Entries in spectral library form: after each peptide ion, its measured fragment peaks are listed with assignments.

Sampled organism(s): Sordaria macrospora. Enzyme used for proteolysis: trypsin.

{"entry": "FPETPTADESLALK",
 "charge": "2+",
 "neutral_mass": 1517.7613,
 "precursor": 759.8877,
 "ms2": {"120.081": [11, "immonium F"],"129.102": [6, "y1-H2O"],"130.086": [5, "y1-NH3"],"147.112": [10, "y1"],"159.076": [3, "int(AD-CO)"],"187.071": [3, "int(AD)"],"199.107": [9, "int(TP)"],"217.133": [18, "a2"],"227.102": [24, "int(PE)"],"245.128": [20, "b2"],"260.197": [8, "y2"],"310.140": [7, "int(PET-H2O)"],"328.150": [22, "int(PET)"],"331.234": [5, "y3"],"356.160": [5, "b3-H2O"],"374.170": [13, "b3"],"385.172": [6, "int(PTAD)"],"447.224": [7, "a4"],"457.209": [7, "b4-H2O"],"475.218": [14, "b4"],"514.214": [5, "int(PTADE)"],"522.782": [10, "y10^2"],"531.353": [5, "y5"],"564.302": [4, "y11-H2O^2"],"573.306": [5, "y11^2"],"660.394": [7, "y6"],"677.351": [5, "y13-H2O^2"],"686.352": [11, "y13^2"],"750.881": [5, "precursor-H2O^2"],"767.356": 4,"775.420": [7, "y7"],"785.368": 6,"846.456": [9, "y8"],"898.452": 4,"947.502": [11, "y9"],"1044.559": [100, "y10"],"1057.443": [5, "b10-H2O"],"1145.605": [25, "y11"],"1256.643": [5, "y12-H2O"],"1274.645": [20, "y12"]}}
Assignment confidence: 99%

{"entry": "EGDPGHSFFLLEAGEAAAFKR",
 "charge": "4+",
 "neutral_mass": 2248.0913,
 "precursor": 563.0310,
 "ms2": {"173.092": 14,"175.119": [30, "y1"],"187.072": [27, "b2"],"199.181": [25, "int(LL-CO)"],"215.139": [30, "int(LE-CO)"],"227.176": [14, "int(LL)"],"243.134": [32, "int(LE)"],"258.109": [21, "int(EAG)"],"329.173": 25,"425.234": [17, "y8^2"],"445.253": 23,"450.282": [25, "y3"],"460.751": [26, "y9^2"],"521.320": [55, "y4"],"525.275": [16, "y10^2"],"560.280": 34,"575.220": [19, "b6-H2O"],"592.357": [69, "y5"],"657.331": 100,"662.248": [20, "b7-H2O"],"663.394": [91, "y6"],"673.306": [25, "int(PGHSFF)"],"678.293": 21,"708.415": 13,"724.405": 29,"779.341": 26,"786.397": 23,"791.310": 30,"792.439": [15, "y7"],"809.324": [67, "b8-H2O"],"849.459": [64, "y8"],"850.361": 20,"920.495": [76, "y9"],"928.393": 21,"956.391": [97, "b9-H2O"],"974.401": [13, "b9"],"1031.530": [36, "y10-H2O"],"1049.542": [30, "y10"],"1069.475": [59, "b10-H2O"],"1162.625": [20, "y11"]}}
Assignment confidence: 99%

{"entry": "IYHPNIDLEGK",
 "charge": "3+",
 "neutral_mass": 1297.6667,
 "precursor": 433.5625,
 "ms2": {"110.071": [34, "immonium H"],"126.463": 3,"129.102": [14, "y1-H2O"],"130.086": [5, "y1-NH3"],"136.076": [8, "immonium Y"],"147.113": [8, "y1"],"166.061": 19,"186.123": [7, "y2-H2O"],"201.123": 6,"204.134": [39, "y2"],"212.102": [13, "int(PN)"],"228.112": 9,"249.160": [6, "a2"],"273.134": [21, "int(YH-CO)"],"284.102": 25,"301.129": [91, "int(YH)"],"315.165": [16, "y3-H2O"],"325.188": [3, "int(PNI)"],"333.176": [12, "y3"],"355.701": 2,"396.202": [4, "b3-H2O"],"414.213": [29, "b3"],"440.214": [15, "int(PNID)"],"443.241": [2, "y8^2"],"446.259": [25, "y4"],"502.760": [3, "y9-H2O^2"],"511.769": [3, "y9^2"],"512.220": 3,"525.301": 4,"553.297": [6, "int(PNIDL)"],"561.288": [25, "y5"],"625.309": [20, "b5"],"674.369": [9, "y6"],"682.338": [8, "int(PNIDLE)"],"740.336": 4,"788.410": [8, "y7"],"853.418": [5, "b7"],"867.448": [3, "y8-H2O"],"868.432": [7, "y8-NH3"],"885.466": [100, "y8"]}}
Assignment confidence: 99%

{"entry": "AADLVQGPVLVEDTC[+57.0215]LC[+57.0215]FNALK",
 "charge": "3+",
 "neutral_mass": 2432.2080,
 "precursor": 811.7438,
 "ms2": {"185.165": [13, "int(LV-CO)"],"213.160": [12, "int(LV)"],"229.118": [13, "int(DL)"],"254.150": [17, "int(GPV)"],"258.109": [70, "b3"],"260.197": [14, "y2"],"310.212": [15, "int(PVL)"],"331.233": [15, "y3"],"337.150": 11,"337.188": 15,"343.197": [33, "a4"],"365.181": 20,"367.233": [13, "int(GPVL)"],"371.192": [48, "b4"],"442.265": [19, "a5"],"445.276": [22, "y4"],"450.231": 25,"466.302": 11,"470.260": [34, "b5"],"478.266": 22,"493.184": [11, "int(C[+57.0215]FNA)"],"549.302": 24,"592.346": [31, "y5"],"598.318": [20, "b6"],"655.339": [13, "b7"],"752.376": [100, "y6"],"820.437": 12,"851.461": [31, "b9"],"865.460": [62, "y7"],"891.480": 19,"962.516": 31,"964.551": [27, "b10"],"1025.490": [62, "y8"],"1063.614": [12, "b11"],"1075.599": 39,"1126.542": [41, "y9"],"1241.557": [52, "y10"],"1352.593": [25, "y11-H2O"],"1370.606": [80, "y11"],"1469.671": [31, "y12"]}}
Assignment confidence: 99%